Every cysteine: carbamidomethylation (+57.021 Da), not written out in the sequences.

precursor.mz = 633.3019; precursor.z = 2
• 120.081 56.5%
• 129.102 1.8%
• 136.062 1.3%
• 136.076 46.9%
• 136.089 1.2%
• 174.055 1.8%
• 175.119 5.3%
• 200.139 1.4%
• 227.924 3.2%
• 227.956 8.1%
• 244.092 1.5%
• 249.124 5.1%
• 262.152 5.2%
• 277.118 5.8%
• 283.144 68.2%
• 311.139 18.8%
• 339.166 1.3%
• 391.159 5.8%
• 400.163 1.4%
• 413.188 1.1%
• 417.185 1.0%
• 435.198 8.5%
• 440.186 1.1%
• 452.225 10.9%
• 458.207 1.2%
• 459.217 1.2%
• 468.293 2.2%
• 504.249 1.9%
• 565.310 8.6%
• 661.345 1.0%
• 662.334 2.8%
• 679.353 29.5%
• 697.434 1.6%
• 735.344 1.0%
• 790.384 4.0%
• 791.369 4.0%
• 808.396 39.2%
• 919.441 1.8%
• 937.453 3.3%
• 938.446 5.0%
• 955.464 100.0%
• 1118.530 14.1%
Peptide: FYFENLW[Trp->Kynurenin]SR (fairly confident, 90%)
Formula: C61H80N14O16
Monoisotopic mass: 1264.5877 Da
Error: +1.2 ppm
Fragment annotation:
y7 955.464
a2 283.144
immonium F 120.081
immonium Y 136.076
y6 808.396
y5 679.353
b2 311.139
y8 1118.530
y3 452.225
y4 565.310
y3-NH3 435.198
internal FEN 391.159
internal FE 277.118
y1 175.119
y2 262.152
internal FE-CO 249.124
y7-NH3 938.446
y6-H2O 790.384
y6-NH3 791.369
y7-H2O 937.453
internal FENL 504.249
internal EN 244.092
b3 458.207
y5-H2O 661.345

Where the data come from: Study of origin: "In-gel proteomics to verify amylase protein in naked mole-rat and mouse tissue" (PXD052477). The study covers Mus musculus and Heterocephalus glaber. Sample conditions: extract: in-gel tryptic digest. Protein digestion was performed with trypsin. Setup: Orbitrap Exploris 480, HCD.